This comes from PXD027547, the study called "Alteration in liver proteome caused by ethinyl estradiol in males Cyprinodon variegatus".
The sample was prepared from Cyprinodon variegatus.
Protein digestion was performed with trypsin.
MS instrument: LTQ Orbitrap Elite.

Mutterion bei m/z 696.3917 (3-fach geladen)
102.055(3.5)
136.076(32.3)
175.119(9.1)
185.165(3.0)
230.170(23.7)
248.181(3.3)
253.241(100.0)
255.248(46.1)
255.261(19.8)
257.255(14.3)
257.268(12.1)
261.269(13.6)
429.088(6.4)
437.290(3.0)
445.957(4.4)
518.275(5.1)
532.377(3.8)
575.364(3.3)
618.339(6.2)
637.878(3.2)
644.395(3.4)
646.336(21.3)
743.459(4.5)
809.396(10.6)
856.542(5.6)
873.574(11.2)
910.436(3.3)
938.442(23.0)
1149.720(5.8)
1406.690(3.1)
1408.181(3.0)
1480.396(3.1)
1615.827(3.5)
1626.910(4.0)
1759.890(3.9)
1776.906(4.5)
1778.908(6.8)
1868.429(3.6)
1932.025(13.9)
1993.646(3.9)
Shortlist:
1) [TMT6plex]-SSGGQYEYILVEK[TMT6plex]R [very high]
Elemental formula: C88[13C]8H153N21[15N]2O28 | Monoisotopic mass: 2086.1464 Da | Explained intensity: 39% | Bonds covered: 8 of 13 | Source protein: Enoyl-CoA hydratase, mitochondrial (A0A3Q2FGB0) | Protein's organism: Cyprinodon variegatus | Neutral mass: 2086.153 Da | Order taken from the database: S1-G3, Y8-I9, L10-E12
Ion assignments: 136.076 Imm-Y, 230.170 intact tag, 938.442 b7, 646.336 b5, 873.574 y5, 809.396 b6, 175.119 y1, 618.339 a5, 1149.720 y7, 856.542 y5-NH3, 518.275 b4, 743.459 y4-NH3, 1626.910 y11, 532.377 y2, 102.055 Imm-E, 644.395 y3-NH3, 575.364 y7 2+, 437.290 y5 2+